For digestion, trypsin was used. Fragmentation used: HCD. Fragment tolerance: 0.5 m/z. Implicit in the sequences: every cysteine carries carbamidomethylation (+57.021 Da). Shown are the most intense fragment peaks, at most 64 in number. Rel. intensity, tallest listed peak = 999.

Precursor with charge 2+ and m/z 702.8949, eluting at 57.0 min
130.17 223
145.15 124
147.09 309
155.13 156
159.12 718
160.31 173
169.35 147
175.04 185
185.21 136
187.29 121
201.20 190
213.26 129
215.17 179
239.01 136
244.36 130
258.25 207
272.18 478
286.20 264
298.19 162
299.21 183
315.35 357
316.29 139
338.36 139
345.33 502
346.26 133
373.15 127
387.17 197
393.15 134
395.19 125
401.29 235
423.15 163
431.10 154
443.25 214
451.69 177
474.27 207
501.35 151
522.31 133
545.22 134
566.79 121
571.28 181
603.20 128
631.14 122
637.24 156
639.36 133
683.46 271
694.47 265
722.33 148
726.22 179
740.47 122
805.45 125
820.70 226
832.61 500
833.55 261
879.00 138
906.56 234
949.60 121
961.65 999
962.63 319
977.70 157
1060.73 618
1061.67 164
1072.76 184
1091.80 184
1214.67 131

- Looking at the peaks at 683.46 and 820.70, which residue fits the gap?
  Peak-to-peak difference 137.24; matches histidine (H), residue mass 137.06.

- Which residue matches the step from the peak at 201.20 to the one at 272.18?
  Subtraction gives 70.98, which matches the residue mass of alanine (A) (71.04).

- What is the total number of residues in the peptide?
  A total of 14 residues.

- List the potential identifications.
  1) AEALAEHLAALPAK (0.99)

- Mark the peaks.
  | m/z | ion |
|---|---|
| 272.18 | b3+ |
| 315.35 | y3+ |
| 147.09 | y1+ |
| 683.46 | y7+ |
| 906.56 | b9+ |
| 820.70 | y8+ |
| 130.17 | y1-NH3+ |
| 201.20 | b2+ |
| 1072.76 | b11-H2O+ |
| 298.19 | y3-NH3+ |
| 977.70 | b10+ |
| 722.33 | b7+ |
| 244.36 | a3+ |
| 603.20 | y12++ |
| 949.60 | y9+ |